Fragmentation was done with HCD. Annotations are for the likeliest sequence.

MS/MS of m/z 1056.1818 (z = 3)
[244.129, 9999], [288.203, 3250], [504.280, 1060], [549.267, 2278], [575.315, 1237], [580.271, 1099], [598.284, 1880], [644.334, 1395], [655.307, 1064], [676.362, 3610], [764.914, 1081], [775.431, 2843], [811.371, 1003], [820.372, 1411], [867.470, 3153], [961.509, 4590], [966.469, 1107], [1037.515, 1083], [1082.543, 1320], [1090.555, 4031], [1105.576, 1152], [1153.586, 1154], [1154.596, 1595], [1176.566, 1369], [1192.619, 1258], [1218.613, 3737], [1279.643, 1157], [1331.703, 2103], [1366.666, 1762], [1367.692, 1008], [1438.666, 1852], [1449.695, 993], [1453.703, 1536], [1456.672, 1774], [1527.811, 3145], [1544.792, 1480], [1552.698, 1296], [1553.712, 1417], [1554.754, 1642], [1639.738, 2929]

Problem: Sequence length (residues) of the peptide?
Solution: A total of 28 residues.

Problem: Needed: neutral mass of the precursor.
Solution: 3165.524 Da. Working: subtract the proton mass 1.00728 from the m/z, then multiply by 3.

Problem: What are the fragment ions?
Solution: 288.20 y2; 504.28 y4; 575.32 y5; 676.36 y6; 775.43 y7; 961.51 y8; 1090.56 y9; 1218.61 y10; 1331.70 y11; 1527.81 y13; 644.33 b6; 1176.57 b11; 1438.67 b13; 1552.70 b14; 1639.74 b15; 820.37 b15^2; 244.13 y4-NH3^2; 580.27 b11-NH3^2; 811.37 b15-H2O^2; 966.47 b18-NH3^2; 1553.71 b14+i

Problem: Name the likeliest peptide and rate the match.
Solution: STLEGRPSAYNFDNSPVLQEWVTATDIR, 99%

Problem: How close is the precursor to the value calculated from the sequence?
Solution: m/z (calc) = 1056.1862; error = -4.1 ppm.

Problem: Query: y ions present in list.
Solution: y2, y4, y5, y6, y7, y8, y9, y10, y11 and y13.

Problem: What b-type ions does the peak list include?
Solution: b6, b11, b13, b14 and b15.